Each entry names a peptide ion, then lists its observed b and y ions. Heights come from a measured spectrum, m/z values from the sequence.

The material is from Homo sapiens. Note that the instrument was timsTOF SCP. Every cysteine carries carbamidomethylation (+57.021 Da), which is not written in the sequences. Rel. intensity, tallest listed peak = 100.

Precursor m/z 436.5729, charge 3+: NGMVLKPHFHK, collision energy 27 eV
284.172 13 y_2
303.112 27 b_3
333.180 36 y_5^2
397.227 69 y_6^2
431.240 10 y_3
453.769 58 y_7^2
503.303 26 y_8^2
515.265 11 b_5
568.299 13 y_4
568.823 14 y_9^2
597.334 15 y_10^2
665.352 100 y_5
793.447 21 y_6
877.471 13 b_8
906.531 17 y_7
1005.599 8 y_8

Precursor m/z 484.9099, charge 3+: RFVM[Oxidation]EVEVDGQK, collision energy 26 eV
273.648 73 y_5^2
275.171 59 y_2
275.644 80 b_4^2
304.177 38 b_2
332.193 69 y_3
340.165 60 b_5^2
403.245 72 b_3
447.220 77 y_4
454.221 54 b_7^2
546.288 96 y_5
550.281 77 b_4
675.331 100 y_6
679.323 54 b_5
774.399 67 y_7
778.392 41 b_6
903.442 16 y_8
907.434 33 b_7
1006.503 23 b_8

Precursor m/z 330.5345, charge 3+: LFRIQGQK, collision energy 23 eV
332.193 56 y_3
358.216 42 b_6^2
365.222 100 y_6^2
417.261 70 b_3
438.756 74 y_7^2
573.336 58 y_5
658.404 67 b_5
715.425 51 b_6